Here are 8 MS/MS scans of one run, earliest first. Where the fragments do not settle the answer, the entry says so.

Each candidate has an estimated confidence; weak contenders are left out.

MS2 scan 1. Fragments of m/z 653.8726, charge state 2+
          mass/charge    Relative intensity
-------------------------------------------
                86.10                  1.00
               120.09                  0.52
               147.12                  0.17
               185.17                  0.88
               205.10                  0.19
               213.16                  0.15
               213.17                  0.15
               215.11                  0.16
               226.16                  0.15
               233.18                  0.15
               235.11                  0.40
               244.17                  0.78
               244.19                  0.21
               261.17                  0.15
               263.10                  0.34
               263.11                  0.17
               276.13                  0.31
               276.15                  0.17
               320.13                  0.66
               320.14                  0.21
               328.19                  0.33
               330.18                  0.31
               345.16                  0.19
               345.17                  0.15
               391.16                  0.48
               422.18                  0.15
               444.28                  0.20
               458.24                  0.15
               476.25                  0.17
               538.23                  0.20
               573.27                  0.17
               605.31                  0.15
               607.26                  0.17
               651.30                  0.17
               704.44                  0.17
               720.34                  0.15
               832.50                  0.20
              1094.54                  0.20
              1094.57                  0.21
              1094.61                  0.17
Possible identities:
1. IVDFGAFLSLPK: high, 90%
Assignments: 213.16 [b2], 328.19 [b3], 444.28 [y4], 704.44 [y6], 832.50 [y8]

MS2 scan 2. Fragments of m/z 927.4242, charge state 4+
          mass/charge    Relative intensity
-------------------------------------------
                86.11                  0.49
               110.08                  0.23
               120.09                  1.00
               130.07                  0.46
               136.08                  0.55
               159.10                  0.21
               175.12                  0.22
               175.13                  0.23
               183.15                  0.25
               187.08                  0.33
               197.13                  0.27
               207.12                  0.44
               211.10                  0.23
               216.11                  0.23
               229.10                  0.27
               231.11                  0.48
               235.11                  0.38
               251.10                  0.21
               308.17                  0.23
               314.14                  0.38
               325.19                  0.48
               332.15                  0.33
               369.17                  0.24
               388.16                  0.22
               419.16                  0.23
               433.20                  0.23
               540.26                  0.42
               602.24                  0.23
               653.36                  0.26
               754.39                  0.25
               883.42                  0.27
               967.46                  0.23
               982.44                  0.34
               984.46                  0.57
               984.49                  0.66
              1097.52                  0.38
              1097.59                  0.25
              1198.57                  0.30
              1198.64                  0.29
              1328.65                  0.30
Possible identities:
1. ADYLFNNGVHSWSFTNPLNTTETITETLHNNR: low, 60%
Assignments: 175.12 [y1], 540.26 [y4], 653.36 [y5], 754.39 [y6], 883.42 [y7], 967.46 [y8-NH3], 984.49 [y8], 1198.64 [y10]

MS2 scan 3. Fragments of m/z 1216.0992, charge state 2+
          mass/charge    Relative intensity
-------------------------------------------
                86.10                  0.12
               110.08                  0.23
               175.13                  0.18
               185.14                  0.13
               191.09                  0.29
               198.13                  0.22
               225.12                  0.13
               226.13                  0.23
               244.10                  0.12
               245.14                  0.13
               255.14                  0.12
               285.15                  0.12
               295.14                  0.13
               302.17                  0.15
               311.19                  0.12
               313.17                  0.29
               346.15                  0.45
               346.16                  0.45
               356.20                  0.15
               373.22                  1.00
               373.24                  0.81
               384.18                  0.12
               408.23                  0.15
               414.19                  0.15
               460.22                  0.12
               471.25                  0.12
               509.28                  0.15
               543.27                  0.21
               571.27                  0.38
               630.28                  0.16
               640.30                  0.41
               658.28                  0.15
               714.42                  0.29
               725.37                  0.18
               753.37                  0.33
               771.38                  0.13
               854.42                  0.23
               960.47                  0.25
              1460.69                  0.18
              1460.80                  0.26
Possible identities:
1. [Gln->pyro-Glu]-QPHPQSLTVGGVTSVMDILDPTR: high, 90%
Assignments: 302.17 [int SLT], 346.15 [b3], 373.22 [y3], 543.27 [b11++], 571.27 [b5], 658.28 [b6], 714.42 [y6], 753.37 [b7-H2O], 771.38 [b7], 854.42 [b8-H2O], 960.47 [y8]

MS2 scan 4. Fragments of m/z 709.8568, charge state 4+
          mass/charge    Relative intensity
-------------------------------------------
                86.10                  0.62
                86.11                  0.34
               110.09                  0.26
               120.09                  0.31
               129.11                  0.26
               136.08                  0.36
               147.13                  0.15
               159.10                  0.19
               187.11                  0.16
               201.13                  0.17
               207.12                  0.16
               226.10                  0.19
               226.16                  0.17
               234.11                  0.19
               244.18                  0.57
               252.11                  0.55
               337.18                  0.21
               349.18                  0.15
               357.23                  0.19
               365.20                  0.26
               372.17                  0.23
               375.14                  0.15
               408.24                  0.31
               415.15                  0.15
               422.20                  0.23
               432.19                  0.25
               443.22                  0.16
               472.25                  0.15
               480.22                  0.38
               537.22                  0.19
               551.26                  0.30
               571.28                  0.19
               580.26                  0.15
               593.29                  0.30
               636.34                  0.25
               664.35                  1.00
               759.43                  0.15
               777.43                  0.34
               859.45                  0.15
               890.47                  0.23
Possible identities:
1. GGHIDLAILGGMEVSQNGDLANWMIPK: low, 60%
Assignments: 252.11 [b3], 480.22 [b5], 593.29 [b6], 664.35 [b7], 759.43 [b8-H2O], 777.43 [b8], 859.45 [y7]

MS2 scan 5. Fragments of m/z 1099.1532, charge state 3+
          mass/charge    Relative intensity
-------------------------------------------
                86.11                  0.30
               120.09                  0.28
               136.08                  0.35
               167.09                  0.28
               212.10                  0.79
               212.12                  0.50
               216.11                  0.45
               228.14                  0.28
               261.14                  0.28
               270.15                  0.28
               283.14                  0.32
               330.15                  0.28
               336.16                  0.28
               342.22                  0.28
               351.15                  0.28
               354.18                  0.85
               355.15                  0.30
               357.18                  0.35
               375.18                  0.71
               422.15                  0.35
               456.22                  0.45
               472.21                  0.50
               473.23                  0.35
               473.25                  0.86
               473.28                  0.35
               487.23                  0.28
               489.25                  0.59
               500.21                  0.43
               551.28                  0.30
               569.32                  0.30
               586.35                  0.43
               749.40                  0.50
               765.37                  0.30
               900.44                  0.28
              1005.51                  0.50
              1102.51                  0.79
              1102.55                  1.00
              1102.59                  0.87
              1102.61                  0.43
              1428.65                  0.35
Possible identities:
1. GIGWEYM[Oxidation]GEWNGLFPNYYPANAYLPGGSR: low, 50%
2. GLGWEYM[Oxidation]GEWNGLFPNYYPANAYLPGGSR: very low, 5%
Assignments, taking the likeliest candidate: 228.14 [b3], 283.14 [int PAN], 456.22 [y5-NH3], 473.25 [y5], 749.40 [y7], 1005.51 [y10], 1102.55 [y11]

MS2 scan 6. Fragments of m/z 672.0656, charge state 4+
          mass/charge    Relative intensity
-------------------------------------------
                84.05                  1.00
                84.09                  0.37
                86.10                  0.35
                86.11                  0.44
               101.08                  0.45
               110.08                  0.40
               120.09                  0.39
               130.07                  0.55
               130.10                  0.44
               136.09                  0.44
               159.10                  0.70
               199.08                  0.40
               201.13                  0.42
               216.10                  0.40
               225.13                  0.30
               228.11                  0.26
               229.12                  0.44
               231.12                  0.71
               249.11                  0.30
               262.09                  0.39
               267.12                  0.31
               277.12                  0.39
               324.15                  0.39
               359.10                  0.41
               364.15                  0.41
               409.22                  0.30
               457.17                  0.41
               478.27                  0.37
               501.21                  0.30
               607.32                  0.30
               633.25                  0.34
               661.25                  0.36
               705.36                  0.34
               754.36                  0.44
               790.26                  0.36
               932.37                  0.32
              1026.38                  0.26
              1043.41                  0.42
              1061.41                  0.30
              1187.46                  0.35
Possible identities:
1. C[Carbamidomethyl]ESFHEGLTWSQVEIQFESMIK: low, 60%
Assignments: 231.12 [y4-NH3++], 359.10 [b3-H2O], 478.27 [y4], 607.32 [y5], 661.25 [b5], 1043.41 [b9-H2O]

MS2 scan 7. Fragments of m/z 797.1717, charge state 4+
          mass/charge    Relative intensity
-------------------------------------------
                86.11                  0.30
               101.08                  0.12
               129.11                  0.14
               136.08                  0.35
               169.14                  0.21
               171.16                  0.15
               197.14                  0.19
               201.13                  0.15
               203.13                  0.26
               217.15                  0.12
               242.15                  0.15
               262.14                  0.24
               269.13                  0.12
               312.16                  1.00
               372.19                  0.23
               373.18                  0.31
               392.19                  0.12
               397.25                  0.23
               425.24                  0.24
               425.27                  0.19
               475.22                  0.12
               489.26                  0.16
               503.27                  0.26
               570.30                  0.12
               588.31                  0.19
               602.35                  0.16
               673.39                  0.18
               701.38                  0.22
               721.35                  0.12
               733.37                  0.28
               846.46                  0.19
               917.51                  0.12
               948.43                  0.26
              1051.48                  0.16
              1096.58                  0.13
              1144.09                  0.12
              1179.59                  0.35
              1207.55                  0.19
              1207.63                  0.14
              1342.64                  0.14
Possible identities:
1. VVPVDIYLPGC[Carbamidomethyl]APRPETLQYALMVLQDK: low, 60%
Assignments: 262.14 [y2], 372.19 [y3-H2O], 503.27 [y4], 602.35 [y5], 846.46 [y7], 917.51 [y8], 1144.09 [y20++]

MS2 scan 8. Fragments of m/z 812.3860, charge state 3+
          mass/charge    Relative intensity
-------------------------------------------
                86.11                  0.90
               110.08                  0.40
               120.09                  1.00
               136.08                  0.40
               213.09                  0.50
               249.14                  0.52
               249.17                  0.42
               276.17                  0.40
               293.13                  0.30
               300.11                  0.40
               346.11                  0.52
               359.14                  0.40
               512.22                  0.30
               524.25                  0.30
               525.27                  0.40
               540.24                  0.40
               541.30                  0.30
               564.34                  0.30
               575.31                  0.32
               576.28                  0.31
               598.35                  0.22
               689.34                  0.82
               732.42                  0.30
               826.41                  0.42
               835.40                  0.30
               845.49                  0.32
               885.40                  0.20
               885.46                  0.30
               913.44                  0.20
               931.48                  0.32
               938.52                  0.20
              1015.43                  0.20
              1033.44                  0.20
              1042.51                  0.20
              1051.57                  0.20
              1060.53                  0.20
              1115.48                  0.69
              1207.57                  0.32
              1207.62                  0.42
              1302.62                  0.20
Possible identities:
1. DM[Oxidation]TIVHLC[Carbamidomethyl]EIFEEINEDALK: high, 90%
Assignments: 346.11 [b3-H2O], 575.31 [y5], 689.34 [y6], 826.41 [b7], 931.48 [y8], 1042.51 [y9-H2O], 1060.53 [y9], 1115.48 [b9], 1207.57 [y10]

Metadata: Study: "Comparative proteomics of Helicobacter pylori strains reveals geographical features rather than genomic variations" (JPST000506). Sample details: organism: Helicobacter pylori. The digesting enzyme was trypsin.